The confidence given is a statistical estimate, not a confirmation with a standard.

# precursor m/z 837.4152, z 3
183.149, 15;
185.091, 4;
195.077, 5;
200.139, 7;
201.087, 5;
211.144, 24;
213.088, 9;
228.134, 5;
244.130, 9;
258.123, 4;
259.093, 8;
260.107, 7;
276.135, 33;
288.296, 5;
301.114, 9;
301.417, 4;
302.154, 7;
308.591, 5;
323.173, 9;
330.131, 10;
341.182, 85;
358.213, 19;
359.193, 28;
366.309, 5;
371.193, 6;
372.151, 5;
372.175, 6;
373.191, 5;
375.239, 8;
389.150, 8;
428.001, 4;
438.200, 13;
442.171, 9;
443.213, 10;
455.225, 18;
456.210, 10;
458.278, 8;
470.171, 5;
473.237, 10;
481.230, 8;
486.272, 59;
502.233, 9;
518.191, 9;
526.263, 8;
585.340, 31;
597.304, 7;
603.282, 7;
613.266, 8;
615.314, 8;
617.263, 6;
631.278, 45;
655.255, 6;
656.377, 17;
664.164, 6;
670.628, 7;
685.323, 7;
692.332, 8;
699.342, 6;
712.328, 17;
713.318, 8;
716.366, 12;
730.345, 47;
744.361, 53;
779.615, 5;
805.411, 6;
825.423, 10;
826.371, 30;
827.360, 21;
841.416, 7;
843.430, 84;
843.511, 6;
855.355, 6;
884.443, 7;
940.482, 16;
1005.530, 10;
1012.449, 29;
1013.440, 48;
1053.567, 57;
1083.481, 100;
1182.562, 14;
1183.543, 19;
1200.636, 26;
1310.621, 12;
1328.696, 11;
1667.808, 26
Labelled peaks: nothing assigned
Potential peptides: no peptide assigned
Observed mass: 2509.224 Da

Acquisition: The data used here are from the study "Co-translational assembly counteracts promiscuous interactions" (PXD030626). The sample was sourced from Saccharomyces cerevisiae. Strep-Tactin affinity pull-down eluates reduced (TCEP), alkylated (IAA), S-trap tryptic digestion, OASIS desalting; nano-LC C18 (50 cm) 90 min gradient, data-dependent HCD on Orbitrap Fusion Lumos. Sample details: material: affinity pull-down eluate. The protease used was trypsin. Run on Orbitrap Fusion Lumos. These are deconvoluted peaks, so an ion of higher charge, the precursor included, can appear at its 1+ m/z.